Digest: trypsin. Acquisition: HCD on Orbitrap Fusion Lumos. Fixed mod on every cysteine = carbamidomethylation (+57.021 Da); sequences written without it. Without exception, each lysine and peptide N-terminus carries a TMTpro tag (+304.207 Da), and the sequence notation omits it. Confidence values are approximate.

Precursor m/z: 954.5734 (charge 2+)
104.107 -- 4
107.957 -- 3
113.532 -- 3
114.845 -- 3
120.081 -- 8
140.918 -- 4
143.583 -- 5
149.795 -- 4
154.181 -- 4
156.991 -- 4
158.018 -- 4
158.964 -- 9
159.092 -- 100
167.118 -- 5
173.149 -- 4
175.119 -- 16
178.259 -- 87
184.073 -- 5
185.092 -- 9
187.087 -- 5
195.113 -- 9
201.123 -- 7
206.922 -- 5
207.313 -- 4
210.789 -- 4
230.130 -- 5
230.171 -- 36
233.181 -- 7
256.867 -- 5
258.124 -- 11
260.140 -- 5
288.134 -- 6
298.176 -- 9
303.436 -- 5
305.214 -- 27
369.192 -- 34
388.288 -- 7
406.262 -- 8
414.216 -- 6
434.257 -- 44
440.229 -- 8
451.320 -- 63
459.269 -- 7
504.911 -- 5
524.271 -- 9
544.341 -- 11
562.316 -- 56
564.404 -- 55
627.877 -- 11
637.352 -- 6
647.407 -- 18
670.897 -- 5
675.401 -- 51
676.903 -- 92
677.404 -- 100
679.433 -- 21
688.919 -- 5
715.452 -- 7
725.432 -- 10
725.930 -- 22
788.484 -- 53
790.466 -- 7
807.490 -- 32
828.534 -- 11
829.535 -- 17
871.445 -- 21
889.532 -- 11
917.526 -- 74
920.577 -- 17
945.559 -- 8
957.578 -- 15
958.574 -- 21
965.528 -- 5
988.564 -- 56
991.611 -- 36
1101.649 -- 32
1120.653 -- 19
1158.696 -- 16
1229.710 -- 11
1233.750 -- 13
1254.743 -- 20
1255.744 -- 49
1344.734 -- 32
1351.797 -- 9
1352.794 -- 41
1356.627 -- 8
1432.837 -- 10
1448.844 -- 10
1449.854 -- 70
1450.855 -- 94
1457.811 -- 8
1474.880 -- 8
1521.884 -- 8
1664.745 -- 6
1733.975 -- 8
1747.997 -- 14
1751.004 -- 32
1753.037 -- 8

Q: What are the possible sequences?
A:
1) EQLLEALQDLK: 99%

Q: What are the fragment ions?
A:
mz,ion
451.32,y1 +K
564.40,y2 +L
679.43,y3 +D
807.49,y4 +Q
920.58,y5 +L
991.61,y6 +A
1120.65,y7 +E
1474.88,y10 +QLL
434.26,b1 +E
562.32,b2 +Q
675.40,b3 +L
788.48,b4 +L
917.53,b5 +E
988.56,b6 +A
1101.65,b7 +L
1229.71,b8 +Q
1344.73,b9 +D
1457.81,b10 +L
790.47,y4-NH3
406.26,a1
647.41,a3
889.53,a5
945.56,p-H2O++
305.21,whole tag

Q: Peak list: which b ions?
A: b1, b2, b3, b4, b5, b6, b7, b8, b9 and b10.

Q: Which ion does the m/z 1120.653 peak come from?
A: The annotation at m/z 1120.653 is y7, which stands for the last 7 residues (EALQDLK), charge 1+.